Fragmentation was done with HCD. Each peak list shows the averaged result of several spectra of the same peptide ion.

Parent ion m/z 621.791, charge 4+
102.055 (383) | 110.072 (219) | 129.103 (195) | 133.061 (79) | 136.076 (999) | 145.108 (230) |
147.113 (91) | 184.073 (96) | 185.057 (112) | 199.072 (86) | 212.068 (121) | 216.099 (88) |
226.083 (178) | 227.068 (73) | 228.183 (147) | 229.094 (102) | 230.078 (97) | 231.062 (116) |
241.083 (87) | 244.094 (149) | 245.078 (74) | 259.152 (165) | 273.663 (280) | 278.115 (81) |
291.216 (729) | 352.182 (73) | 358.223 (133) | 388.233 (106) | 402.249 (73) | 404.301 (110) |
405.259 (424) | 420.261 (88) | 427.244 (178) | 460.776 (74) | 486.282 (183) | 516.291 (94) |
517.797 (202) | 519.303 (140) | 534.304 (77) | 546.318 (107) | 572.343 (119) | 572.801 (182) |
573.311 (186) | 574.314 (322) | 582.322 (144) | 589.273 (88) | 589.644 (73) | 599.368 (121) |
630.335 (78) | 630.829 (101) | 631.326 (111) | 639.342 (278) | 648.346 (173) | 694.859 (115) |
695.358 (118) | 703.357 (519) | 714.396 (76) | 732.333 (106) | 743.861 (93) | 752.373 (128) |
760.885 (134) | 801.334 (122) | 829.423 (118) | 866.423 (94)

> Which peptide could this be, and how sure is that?
(+144.10)-NVS(+79.97)FEYNENENK(+144.10)NENK(+144.10), probability 99%

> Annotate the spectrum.
102.055 immonium E, 136.076 immonium Y, 145.108 intact tag, 216.099 internal-NE-28, 226.083 internal-NE-18, 244.094 internal-NE, 259.152 b1, 278.115 internal-YN, 291.216 y1, 358.223 b2, 388.233 y2-17, 405.259 y2, 427.244 b3-98, 460.776 y5^2, 516.291 y3-18, 517.797 y6^2, 534.304 y3, 573.311 y7-18^2, 574.314 b4-98, 582.322 y7^2, 630.335 y4-18, 630.829 y8-17^2, 631.326 y4-17, 639.342 y8^2, 648.346 y4, 694.859 y9-18^2, 695.358 y9-18^2 M+1, 703.357 b5-98, 752.373 y10-17^2, 760.885 y10^2, 801.334 b5, 866.423 b6-98

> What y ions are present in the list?
y1, y2, y3, y4, y5, y6, y7, y8 and y10.